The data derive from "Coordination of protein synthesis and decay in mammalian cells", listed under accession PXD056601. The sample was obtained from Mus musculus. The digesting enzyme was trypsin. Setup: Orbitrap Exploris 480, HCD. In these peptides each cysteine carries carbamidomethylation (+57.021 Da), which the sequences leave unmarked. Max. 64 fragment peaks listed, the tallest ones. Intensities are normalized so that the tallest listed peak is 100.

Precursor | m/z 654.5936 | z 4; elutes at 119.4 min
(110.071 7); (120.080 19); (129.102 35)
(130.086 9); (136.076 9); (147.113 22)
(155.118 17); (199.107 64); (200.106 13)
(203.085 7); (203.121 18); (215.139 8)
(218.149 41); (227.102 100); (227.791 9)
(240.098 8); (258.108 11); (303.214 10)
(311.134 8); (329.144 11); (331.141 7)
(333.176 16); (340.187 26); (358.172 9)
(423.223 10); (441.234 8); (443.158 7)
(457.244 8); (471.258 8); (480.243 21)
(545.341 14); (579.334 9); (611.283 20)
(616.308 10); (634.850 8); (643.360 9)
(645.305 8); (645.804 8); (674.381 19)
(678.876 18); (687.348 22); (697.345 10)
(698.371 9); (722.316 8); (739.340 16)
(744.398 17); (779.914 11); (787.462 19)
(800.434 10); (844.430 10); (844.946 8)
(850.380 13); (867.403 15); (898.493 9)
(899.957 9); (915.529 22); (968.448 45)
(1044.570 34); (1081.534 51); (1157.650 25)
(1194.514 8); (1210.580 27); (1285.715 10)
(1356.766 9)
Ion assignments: 129.102 -> y1-18; 130.086 -> y1-17; 147.113 -> y1; 203.121 -> a2; 303.214 -> y2; 311.134 -> int EQA-18; 329.144 -> int EQA; 331.141 -> int MAQ; 457.244 -> int KEQA; 545.341 -> y4; 579.334 -> y9(2+); 616.308 -> b5; 634.850 -> y10-17(2+); 643.360 -> y10(2+); 674.381 -> y5; 678.876 -> y11(2+); 687.348 -> b6; 744.398 -> y12(2+); 779.914 -> y13(2+); 787.462 -> y6; 800.434 -> b7; 844.430 -> y14(2+); 898.493 -> y7-17; 899.957 -> y15-17(2+); 915.529 -> y7; 1044.570 -> y8; 1157.650 -> y9; 1285.715 -> y10
First choice: VMKEQALQEAMAQLEQLELERK
ID confidence: 0.99
PTMs: none
Molecular formula: C111H191N31O37S2
Calculated mass: 2614.3459 Da
Intensity explained: 38%
Bond coverage: 16 of 21
Protein match: Switch-associated protein 70 (Swap70, Q6A028)
Location: 490-511
Observed mass: 2614.345 Da
Order not fixed by the main ion series: V1-Q5, L19-E20